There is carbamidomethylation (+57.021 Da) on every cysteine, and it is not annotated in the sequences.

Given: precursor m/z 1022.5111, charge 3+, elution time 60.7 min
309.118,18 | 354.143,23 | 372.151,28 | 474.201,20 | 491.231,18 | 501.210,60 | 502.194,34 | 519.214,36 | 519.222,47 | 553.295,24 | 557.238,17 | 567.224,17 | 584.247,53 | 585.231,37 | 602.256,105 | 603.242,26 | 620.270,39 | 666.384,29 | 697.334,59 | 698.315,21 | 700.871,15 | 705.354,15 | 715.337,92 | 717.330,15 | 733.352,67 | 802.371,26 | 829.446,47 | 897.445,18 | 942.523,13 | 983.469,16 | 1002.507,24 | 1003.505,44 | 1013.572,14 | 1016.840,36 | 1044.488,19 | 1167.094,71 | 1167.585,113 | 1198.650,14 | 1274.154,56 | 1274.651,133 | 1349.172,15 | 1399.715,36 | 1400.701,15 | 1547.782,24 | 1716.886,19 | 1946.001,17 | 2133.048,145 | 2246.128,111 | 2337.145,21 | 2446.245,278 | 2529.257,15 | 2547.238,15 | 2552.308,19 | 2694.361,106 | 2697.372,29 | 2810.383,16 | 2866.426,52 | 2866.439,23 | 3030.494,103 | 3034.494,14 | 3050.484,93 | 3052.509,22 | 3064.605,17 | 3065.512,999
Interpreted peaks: {"y4": 553.295, "y5": 666.384, "y6": 829.446, "y7": 942.523, "y8": 1013.572, "y10": 1198.650, "y12": 1399.715, "y15": 1716.886, "y18²⁺": 1002.507, "y19": 2133.048, "y20": 2246.128, "y21²⁺": 1167.094, "y22": 2446.245, "y23²⁺": 1274.154, "y24": 2694.361, "b4": 372.151, "b5": 519.222, "b6": 620.270, "b7": 733.352, "y23-H2O": 2529.257, "b4-H2O": 354.143, "b5-H2O": 501.210, "b5-NH3": 502.194, "b6-H2O": 602.256, "b6-NH3": 603.242, "b7-H2O": 715.337, "b8-H2O": 802.371, "b10-H2O": 1044.488, "a7": 705.354, "p-NH3³⁺": 1016.840, "p": 3065.512, "y23²⁺ M+1": 1274.651}
Ranking: {"EAGNFTISLEGTEGLFSNGQAIYLYDKK": "99%"}
Mods: none
Molecular formula: C138H209N33O46
Calculated monoisotopic mass: 3064.5029 Da
Mass error: +2.8 ppm
Matched intensity: 73%
Backbone bonds with an ion: 15 of 27
Protein match: T9SS C-terminal target domain-containing protein (D1632_04965, A0A3M7LFJ5)
Location: 664-691
Protein's organism: Chryseobacterium nematophagum
Precursor neutral mass: 3064.511 Da
Stretches of unproven order: E1-N4, G11-E13, G14-F16, S17-N18, G19-Q20, Y25-K28

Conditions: Origin (species): Chryseobacterium nematophagum. Sample details: material: culture supernatant (secreted proteins); genotype: wild type; time: overnight culture; extract: TCA precipitation. The proteins had been digested by trypsin. Acquired on timsTOF HT.